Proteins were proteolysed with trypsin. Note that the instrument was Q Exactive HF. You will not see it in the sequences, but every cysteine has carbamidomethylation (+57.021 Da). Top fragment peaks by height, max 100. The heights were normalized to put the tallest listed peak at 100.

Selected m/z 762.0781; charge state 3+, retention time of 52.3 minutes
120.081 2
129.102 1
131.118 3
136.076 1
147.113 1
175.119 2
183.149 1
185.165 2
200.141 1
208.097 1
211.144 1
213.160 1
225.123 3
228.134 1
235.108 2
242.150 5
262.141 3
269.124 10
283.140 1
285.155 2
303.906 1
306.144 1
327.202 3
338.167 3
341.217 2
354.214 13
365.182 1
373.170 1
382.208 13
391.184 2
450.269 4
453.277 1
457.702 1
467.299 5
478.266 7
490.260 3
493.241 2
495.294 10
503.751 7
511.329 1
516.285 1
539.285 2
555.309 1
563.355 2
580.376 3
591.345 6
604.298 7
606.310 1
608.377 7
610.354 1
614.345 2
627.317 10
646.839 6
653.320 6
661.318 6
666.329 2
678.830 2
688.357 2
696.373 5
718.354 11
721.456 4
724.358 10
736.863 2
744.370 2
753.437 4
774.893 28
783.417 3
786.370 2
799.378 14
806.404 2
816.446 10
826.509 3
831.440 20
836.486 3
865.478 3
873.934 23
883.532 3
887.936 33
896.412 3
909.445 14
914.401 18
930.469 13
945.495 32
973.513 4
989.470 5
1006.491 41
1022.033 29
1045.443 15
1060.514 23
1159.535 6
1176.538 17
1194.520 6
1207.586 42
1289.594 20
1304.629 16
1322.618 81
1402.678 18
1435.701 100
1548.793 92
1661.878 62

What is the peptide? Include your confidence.
LQPGNILLLDFDEGRLVEDK
Probability: 0.99

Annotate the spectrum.
y12 at 1435.70 | y13 at 1548.79 | y11 at 1322.62 | y14 at 1661.88 | y10 at 1207.59 | y8 at 945.50 | y18(2+) at 1022.03 | y13(2+) at 774.89 | y9 at 1060.51 | y14(2+) at 831.44 | y11-18 at 1304.63 | int(PGNI) at 382.21 | y12(2+) at 718.35 | y7 at 816.45 | int(PGNIL) at 495.29 | int(PGN) at 269.12 | int(PGNILL) at 608.38 | y10(2+) at 604.30 | b2 at 242.15 | y17(2+) at 973.51 | b2-17 at 225.12 | y4 at 490.26 | y2 at 262.14 | int(NIL) at 341.22 | y3 at 391.18 | int(GNI) at 285.16 | imm F at 120.08 | int(LV-28) at 185.17 | b5-17 at 493.24 | y3-18 at 373.17 | int(NI) at 228.13 | int(LV) at 213.16 | int(QPG) at 283.14 | y1 at 147.11 | int(NI-28) at 200.14 | y1-18 at 129.10